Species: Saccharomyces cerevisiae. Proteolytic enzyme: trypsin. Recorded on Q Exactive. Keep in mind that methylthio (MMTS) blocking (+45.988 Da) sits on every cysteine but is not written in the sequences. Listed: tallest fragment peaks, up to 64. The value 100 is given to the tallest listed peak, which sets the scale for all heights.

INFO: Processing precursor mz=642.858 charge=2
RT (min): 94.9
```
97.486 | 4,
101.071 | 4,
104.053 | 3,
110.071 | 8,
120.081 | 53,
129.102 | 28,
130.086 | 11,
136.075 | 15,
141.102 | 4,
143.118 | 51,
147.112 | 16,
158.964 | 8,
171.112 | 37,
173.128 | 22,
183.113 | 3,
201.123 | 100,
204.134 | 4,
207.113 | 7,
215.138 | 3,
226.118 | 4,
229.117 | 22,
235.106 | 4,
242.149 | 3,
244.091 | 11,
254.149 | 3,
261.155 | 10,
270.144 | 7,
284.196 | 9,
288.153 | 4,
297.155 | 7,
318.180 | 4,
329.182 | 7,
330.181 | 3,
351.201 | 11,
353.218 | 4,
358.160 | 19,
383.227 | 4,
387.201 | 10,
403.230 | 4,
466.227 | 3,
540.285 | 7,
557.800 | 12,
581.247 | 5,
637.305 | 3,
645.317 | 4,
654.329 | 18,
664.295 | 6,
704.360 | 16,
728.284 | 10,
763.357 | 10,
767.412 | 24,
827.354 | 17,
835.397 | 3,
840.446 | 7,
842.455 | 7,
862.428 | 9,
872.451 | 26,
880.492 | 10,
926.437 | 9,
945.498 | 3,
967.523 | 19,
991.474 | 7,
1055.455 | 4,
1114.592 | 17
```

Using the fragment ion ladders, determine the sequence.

Precursor m/z 642.858, charge 2+, neutral mass 1283.701 Da.

y ladder from the C-terminus, baseline water + proton = 19.018:
y1 147.112: +128.094 = K
y2 261.155: +114.043 = N
y4 403.230: +142.075 = maybe A + A
y5 540.285: +137.055 = H
y6 654.329: +114.044 = N
y7 767.412: +113.083 = L/I
y8 880.492: +113.080 = L/I
y9 967.523: +87.031 = S
y10 1114.592: +147.069 = F
Last y ion to whole peptide (MH+): 170.12 = possibly A + V, or G + L/I

The b ions, taken from the N-terminus, build up from a proton (1.007):
b2 171.112: +170.105 = possibly A + V, or G + L/I
b3 318.180: +147.068 = F

Putting the steps together: [170.105]FSLLNH[142.075]NK. This is not a full sequence. Mass does not tell L from I, so L stands for either.

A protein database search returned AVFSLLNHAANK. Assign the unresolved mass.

170.105 = AV (calculated 170.106)
142.075 = AA (calculated 142.074)
The peptide's calculated mass is 1283.699 Da.

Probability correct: 99%
Interpreted peaks:
m/z 110.071: imm H
m/z 120.081: imm F
m/z 129.102: y1-H2O
m/z 130.086: y1-NH3
m/z 143.118: a2
m/z 147.112: y1
m/z 171.112: b2
m/z 261.155: y2
m/z 318.180: b3
m/z 387.201: b4-H2O
m/z 403.230: y4
m/z 540.285: y5
m/z 557.800: y10(2+)
m/z 637.305: y6-NH3
m/z 654.329: y6
m/z 767.412: y7
m/z 880.492: y8
m/z 967.523: y9
m/z 1114.592: y10